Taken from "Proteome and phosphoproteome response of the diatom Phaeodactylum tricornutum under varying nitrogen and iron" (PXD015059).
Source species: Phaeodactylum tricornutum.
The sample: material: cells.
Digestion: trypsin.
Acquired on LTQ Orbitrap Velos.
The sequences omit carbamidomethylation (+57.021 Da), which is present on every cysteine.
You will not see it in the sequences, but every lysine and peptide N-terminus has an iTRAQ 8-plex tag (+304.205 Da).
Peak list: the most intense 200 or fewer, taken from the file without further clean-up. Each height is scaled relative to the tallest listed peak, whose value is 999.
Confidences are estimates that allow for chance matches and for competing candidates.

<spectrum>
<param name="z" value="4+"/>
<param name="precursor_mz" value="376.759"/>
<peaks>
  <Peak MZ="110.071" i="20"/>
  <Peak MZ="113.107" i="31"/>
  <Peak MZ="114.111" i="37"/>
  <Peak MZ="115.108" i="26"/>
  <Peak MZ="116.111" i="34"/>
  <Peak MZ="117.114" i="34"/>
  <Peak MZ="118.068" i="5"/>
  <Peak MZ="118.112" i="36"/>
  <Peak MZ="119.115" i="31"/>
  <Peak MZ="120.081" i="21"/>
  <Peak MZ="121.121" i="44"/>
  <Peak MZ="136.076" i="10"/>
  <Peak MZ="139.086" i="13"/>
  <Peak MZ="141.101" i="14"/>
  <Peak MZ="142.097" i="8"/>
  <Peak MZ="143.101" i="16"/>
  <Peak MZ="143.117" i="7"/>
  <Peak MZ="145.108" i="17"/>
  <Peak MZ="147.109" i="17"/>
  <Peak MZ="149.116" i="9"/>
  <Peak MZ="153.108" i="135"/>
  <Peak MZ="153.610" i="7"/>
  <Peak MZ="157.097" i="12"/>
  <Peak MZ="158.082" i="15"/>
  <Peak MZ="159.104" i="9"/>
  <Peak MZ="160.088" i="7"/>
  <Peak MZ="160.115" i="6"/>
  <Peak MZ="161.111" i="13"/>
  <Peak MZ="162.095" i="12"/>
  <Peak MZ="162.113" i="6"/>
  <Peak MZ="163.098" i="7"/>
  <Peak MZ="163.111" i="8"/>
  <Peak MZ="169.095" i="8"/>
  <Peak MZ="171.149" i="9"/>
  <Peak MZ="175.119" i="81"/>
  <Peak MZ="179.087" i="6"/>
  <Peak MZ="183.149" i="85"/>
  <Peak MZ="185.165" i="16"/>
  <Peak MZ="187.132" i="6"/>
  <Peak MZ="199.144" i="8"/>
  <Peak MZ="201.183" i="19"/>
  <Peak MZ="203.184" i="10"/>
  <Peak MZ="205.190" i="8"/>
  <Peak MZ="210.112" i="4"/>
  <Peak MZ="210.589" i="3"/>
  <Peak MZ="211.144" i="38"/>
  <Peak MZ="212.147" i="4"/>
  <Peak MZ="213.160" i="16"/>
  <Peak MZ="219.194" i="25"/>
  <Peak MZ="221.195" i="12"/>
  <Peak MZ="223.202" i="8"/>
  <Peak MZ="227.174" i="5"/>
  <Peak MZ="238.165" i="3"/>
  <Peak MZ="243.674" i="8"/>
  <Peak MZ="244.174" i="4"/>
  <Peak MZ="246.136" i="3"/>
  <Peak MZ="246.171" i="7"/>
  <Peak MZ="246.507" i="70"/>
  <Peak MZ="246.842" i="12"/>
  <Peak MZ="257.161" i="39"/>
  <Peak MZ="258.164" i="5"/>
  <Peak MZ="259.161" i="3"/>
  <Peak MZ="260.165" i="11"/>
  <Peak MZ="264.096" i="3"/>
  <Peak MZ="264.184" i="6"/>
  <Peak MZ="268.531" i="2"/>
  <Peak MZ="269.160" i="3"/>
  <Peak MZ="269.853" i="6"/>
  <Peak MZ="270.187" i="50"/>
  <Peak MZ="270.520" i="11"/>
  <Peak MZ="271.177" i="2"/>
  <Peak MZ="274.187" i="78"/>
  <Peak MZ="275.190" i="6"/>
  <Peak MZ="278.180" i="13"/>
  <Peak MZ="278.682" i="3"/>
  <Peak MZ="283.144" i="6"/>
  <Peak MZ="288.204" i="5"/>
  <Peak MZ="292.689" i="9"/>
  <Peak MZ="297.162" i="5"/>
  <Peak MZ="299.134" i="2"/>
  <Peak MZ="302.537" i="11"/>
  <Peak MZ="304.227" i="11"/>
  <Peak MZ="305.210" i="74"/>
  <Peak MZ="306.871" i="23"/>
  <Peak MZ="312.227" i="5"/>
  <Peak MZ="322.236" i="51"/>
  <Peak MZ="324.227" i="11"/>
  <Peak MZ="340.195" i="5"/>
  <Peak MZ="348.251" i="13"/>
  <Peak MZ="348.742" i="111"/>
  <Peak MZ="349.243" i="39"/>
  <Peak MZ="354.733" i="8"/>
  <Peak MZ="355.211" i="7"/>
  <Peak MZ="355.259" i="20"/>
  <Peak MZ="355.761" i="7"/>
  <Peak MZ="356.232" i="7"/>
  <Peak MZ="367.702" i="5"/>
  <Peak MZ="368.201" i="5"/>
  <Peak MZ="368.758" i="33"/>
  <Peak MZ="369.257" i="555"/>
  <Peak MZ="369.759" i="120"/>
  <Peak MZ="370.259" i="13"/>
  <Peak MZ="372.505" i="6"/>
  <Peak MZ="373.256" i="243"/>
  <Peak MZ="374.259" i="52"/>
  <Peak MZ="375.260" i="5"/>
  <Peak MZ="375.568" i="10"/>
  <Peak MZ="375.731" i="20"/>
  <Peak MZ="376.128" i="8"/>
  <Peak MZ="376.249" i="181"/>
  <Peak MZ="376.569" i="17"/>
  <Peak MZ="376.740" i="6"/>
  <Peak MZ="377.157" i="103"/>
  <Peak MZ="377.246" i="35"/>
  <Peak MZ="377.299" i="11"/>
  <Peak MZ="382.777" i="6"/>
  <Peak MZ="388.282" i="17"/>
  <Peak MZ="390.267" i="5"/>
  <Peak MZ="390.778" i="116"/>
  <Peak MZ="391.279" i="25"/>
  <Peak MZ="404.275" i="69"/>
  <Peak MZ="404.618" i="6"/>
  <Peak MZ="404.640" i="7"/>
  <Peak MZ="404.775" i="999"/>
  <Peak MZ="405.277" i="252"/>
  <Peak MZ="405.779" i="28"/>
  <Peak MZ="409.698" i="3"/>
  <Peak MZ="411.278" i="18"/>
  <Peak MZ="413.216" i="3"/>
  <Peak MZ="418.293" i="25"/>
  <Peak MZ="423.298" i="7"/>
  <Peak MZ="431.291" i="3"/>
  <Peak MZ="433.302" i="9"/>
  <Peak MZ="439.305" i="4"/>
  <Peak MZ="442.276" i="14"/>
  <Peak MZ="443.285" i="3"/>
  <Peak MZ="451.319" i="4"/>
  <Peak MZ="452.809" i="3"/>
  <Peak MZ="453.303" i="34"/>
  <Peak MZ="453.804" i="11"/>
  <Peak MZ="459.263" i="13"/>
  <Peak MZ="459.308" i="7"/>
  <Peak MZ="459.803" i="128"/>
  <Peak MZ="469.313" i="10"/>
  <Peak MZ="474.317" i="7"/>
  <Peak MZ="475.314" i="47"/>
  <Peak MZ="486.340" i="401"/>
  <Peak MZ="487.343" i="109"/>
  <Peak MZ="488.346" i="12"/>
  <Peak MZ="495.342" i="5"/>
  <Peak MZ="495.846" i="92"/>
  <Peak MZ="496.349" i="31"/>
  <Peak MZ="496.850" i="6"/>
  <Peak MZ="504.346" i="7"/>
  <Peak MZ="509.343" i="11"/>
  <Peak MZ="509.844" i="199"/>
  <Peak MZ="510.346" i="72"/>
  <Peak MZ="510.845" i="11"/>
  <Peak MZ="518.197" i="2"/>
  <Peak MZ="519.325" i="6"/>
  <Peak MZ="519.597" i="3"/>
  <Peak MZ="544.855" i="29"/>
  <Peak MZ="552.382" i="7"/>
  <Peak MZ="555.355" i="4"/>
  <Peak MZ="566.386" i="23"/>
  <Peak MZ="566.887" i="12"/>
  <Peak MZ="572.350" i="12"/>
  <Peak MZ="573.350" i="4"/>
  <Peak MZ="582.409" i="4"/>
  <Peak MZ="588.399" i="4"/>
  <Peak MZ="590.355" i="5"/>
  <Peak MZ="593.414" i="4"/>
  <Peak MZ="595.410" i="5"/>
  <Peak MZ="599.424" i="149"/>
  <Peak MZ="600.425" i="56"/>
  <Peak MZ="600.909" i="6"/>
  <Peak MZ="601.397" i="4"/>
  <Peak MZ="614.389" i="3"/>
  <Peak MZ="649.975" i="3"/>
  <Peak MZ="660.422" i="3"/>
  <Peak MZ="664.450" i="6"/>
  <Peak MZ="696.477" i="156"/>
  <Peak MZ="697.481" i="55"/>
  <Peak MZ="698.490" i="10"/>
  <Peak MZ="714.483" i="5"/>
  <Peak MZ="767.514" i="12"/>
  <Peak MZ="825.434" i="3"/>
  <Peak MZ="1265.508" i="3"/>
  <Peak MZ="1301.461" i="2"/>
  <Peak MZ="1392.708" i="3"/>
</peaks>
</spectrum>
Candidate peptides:
- KAPLLVVR (99%)
Molecular formula: C56[13C]14H126N18[15N]2O15 | Matched intensity: 68% | Bonds covered: 7 of 7 | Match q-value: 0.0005 | Protein: Uncharacterized protein (PHATRDRAFT_42758, B7FPF6) | Location: 714-721 | Measured neutral mass: 1503.007 Da | Order taken from the database: none
What each peak is: 113.107 reporter ion | 114.111 reporter ion | 115.108 reporter ion | 116.111 reporter ion | 117.114 reporter ion | 118.112 reporter ion | 119.115 reporter ion | 121.121 reporter ion | 171.149 internal VV-CO | 175.119 y1 | 183.149 internal PL-CO | 185.165 internal LV-CO | 187.132 y3^2 | 199.144 internal VV | 211.144 internal PL | 212.147 internal PL isotope | 213.160 internal LV | 227.174 internal LL | 243.674 y4^2 | 244.174 y4^2 isotope | 257.161 y2-NH3 | 258.164 y2-NH3 isotope | 274.187 y2 | 275.190 y2 isotope | 305.210 intact tag | 312.227 internal LVV | 324.227 internal PLL | 348.742 y6^2 | 349.243 y6^2 isotope | 356.232 y3-NH3 | 369.257 b1^2 | 369.759 b1^2 isotope | 370.259 b1^2 2nd isotope | 372.505 p-NH3^4 | 373.256 y3 | 374.259 y3 isotope | 375.260 y3 2nd isotope | 404.775 b2^2 | 405.277 b2^2 isotope | 405.779 b2^2 2nd isotope | 423.298 internal PLLV | 453.303 b3^2 | 453.804 b3^2 isotope | 469.313 y4-NH3 | 486.340 y4 | 487.343 y4 isotope | 488.346 y4 2nd isotope | 509.844 b4^2 | 510.346 b4^2 isotope | 510.845 b4^2 2nd isotope | 566.386 b5^2 | 566.887 b5^2 isotope | 599.424 y5 | 600.425 y5 isotope | 696.477 y6 | 697.481 y6 isotope | 698.490 y6 2nd isotope | 767.514 y7